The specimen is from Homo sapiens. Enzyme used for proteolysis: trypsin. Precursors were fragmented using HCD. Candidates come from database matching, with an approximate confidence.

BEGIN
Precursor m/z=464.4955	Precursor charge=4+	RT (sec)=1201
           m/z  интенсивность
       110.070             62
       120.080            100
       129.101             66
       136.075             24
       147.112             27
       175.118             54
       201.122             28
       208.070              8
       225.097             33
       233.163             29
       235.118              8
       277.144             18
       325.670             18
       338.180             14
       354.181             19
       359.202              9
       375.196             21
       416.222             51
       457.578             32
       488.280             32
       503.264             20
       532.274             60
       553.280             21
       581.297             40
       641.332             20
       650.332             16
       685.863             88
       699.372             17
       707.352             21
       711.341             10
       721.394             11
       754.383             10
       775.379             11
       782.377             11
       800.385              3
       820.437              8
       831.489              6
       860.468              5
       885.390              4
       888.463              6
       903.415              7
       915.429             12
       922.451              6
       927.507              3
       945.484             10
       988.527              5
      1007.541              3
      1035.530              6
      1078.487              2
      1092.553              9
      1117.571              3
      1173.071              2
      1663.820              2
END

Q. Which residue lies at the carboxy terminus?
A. Arginine, written R.

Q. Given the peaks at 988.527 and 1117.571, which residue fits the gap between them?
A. The observed gap, 129.044, agrees with the residue mass of glutamate (E), 129.043.

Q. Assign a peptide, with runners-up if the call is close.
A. LFSHPREPALGPHGPSR - firm

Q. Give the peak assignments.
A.
ion	m/z
y1	175.12
y3	359.20
y4	416.22
y5	553.28
y5++	277.14
y6	650.33
y6++	325.67
y7	707.35
y7++	354.18
y8	820.44
y10	988.53
y11	1117.57
y13++	685.86
y13+++	457.58
y14+++	503.26
y15+++	532.27
y16+++	581.30
b9	1035.53
b16-NH3	1663.82
a2	233.16
a9	1007.54
internal-SH	225.10
internal-HP	235.12
immonium H	110.07
immonium F	120.08

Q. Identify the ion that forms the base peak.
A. m/z 120.080: immonium F, the immonium ion of phenylalanine.

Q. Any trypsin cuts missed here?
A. 1, namely after R6.

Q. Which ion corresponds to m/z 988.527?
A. That's y10 at m/z 988.527, in other words the last 10 residues (PALGPHGPSR), charge 1+.